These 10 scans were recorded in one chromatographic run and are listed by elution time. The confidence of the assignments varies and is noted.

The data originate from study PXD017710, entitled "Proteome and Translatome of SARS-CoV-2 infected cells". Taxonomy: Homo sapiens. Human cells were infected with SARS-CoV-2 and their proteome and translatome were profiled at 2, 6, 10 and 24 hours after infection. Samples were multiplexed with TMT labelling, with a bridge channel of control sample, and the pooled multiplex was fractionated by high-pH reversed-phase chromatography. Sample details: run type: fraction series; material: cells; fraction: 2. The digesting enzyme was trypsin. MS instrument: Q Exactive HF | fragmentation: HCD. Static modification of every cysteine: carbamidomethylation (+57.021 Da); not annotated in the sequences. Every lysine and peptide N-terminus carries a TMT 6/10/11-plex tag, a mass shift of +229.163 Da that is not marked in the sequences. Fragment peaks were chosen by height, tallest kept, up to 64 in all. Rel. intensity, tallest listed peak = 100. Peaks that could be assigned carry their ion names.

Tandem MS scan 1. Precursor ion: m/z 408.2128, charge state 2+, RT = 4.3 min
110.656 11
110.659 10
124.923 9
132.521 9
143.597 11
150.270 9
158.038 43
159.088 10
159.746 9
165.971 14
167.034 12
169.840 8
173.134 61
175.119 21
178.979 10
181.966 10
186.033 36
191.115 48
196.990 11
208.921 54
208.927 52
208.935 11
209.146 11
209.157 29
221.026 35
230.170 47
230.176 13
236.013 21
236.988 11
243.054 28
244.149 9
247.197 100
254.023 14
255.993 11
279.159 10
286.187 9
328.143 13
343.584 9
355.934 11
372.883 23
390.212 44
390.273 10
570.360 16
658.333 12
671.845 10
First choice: not identified

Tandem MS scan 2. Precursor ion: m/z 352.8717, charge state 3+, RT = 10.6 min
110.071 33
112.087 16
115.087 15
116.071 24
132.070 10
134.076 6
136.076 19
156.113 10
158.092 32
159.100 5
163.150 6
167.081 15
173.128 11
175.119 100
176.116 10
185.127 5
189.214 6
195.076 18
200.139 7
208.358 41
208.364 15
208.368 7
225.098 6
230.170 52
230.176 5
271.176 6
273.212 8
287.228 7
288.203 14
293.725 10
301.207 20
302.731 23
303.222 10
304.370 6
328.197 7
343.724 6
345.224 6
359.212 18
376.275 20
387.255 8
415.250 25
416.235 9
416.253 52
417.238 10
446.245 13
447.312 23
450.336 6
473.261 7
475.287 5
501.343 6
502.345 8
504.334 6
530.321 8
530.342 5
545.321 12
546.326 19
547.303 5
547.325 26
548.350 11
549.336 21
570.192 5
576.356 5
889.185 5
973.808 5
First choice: no confident match

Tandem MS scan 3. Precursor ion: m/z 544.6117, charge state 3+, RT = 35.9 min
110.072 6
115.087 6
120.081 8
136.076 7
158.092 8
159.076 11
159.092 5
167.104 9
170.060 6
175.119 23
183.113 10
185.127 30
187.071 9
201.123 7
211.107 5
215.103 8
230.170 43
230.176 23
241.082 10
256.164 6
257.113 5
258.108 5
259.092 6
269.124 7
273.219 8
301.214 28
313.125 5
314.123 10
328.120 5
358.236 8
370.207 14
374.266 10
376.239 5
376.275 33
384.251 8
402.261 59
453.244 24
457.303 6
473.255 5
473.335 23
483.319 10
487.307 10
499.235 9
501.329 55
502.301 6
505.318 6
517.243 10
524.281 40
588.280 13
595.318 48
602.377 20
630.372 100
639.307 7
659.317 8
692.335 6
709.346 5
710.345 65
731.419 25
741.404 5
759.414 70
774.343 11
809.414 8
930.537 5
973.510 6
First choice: no reliable match

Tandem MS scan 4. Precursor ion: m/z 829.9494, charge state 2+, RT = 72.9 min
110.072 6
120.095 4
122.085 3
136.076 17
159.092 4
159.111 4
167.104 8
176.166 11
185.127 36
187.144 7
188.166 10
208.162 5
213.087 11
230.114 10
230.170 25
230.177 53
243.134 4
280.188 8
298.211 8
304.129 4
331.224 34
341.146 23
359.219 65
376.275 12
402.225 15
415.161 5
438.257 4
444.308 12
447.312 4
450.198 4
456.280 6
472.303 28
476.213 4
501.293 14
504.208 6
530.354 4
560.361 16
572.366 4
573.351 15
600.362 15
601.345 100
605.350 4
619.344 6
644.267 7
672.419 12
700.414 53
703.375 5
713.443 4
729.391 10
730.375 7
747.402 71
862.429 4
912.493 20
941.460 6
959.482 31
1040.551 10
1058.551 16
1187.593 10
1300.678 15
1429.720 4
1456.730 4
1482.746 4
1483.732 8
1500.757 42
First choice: no peptide assigned

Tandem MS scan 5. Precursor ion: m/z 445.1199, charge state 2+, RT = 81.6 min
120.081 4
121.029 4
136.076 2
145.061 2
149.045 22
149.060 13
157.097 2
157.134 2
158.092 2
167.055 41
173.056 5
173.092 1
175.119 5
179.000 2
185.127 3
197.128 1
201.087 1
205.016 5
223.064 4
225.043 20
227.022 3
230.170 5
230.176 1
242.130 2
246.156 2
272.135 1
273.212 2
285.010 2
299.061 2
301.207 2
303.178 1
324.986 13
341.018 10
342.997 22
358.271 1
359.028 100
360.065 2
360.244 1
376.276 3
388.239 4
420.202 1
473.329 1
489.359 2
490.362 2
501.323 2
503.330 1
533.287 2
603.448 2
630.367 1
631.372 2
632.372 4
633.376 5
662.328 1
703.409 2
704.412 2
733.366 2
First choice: unidentified

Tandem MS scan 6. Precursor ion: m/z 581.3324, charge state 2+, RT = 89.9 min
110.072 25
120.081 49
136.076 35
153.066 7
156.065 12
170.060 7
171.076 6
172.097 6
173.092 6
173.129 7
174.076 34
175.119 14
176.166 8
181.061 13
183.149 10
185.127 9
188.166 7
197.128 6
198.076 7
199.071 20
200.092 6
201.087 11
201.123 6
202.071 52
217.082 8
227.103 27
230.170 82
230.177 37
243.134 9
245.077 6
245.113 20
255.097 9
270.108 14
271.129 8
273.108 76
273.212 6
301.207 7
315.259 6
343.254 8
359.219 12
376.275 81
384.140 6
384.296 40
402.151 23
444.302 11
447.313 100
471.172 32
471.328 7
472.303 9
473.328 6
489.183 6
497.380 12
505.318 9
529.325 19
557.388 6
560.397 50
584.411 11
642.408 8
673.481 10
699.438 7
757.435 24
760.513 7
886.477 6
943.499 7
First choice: unassigned

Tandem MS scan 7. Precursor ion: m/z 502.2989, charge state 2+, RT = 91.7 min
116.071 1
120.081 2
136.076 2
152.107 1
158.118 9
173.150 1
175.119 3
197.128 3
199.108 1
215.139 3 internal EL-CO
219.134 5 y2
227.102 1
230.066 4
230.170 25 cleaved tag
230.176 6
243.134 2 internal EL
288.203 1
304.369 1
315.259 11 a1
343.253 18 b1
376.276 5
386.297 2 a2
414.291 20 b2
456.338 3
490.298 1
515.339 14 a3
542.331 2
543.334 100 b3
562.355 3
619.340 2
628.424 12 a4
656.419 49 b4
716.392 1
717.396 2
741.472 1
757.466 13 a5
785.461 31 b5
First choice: IAELEIS - 40%; LAEIELS - 5%; LAELELS - 5%; LAELEIS - 5%
Leucine and isoleucine cannot be told apart here.

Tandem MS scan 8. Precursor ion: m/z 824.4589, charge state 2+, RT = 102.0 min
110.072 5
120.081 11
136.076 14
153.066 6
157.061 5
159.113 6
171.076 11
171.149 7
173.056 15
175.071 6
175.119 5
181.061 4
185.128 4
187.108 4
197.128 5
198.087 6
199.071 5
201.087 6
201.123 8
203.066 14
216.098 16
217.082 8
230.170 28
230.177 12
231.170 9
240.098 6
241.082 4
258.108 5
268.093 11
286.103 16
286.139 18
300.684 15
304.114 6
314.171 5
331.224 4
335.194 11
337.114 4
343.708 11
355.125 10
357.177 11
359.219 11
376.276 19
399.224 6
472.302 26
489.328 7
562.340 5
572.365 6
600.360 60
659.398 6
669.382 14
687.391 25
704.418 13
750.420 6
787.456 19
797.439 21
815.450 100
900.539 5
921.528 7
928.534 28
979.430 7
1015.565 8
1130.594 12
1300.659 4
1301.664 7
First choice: unknown

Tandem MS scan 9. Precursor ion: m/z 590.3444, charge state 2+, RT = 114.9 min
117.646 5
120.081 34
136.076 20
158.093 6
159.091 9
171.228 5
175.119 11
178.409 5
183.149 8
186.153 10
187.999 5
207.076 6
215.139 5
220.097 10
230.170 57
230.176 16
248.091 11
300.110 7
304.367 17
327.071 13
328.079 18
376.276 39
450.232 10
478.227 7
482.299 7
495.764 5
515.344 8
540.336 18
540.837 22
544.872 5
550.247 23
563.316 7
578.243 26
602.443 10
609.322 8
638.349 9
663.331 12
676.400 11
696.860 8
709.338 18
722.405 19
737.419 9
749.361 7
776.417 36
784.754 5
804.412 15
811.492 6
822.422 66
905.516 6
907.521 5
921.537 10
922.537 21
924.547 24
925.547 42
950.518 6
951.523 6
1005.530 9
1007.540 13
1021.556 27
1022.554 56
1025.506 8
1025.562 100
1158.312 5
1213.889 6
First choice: no confident match

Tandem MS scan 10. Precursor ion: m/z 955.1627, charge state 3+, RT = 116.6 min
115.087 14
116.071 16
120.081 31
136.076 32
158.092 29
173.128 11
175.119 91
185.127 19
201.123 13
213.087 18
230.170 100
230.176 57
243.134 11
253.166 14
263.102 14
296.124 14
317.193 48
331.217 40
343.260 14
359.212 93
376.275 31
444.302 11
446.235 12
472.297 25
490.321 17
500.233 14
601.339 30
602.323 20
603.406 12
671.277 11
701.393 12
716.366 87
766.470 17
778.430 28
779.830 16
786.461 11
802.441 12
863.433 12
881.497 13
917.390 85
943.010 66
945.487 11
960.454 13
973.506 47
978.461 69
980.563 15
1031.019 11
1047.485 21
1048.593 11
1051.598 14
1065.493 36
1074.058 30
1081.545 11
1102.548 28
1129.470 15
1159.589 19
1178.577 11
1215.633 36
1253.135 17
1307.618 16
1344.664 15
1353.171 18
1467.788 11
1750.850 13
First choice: no peptide assigned